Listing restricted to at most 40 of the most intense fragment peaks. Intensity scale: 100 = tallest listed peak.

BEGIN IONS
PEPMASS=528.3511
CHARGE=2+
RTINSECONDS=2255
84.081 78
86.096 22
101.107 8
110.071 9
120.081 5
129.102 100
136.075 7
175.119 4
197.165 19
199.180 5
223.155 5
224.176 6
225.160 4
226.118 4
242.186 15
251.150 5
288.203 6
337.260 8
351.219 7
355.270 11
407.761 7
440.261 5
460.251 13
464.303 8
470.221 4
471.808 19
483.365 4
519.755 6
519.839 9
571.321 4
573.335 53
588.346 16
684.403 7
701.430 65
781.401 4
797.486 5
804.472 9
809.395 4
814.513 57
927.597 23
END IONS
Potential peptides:
* KLIKGVERL (0.55)
* KLIKLVGER (0.40)
The evidence is split between these peptides.
Explained peaks for the first candidate: imm(K-NH3) (84.081); imm(L/I) (86.096); a1 (101.107); b2-H2O (224.176); b2-NH3 (225.160); b2 (242.186); y2 (288.203); b3-H2O (337.260); y6^2+ (351.219); b3 (355.270); y7^2+ (407.761); y8^2+ (464.303); b4 (483.365); precursor-NH3^2+ (519.839); y5 (573.335); y6-NH3 (684.403); y6 (701.430); y7-NH3 (797.486); y7 (814.513); y8 (927.597)

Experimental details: Taxon: Homo sapiens. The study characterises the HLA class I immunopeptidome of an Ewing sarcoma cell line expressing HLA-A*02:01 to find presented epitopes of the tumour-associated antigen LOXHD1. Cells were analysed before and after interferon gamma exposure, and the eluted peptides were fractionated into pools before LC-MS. Sample details: run type: fraction series; strain: SK-N-MC expressing HLA-A*02:01; material: cells; health: Ewing sarcoma; treatment: interferon gamma; dose: 100 IU/mL; time: 24 h; extract: HLA class I peptides (bb7.2 immunoprecipitation); fraction: 7. Protease treatment was omitted before the peptides were measured. Measured on Orbitrap Fusion (HCD).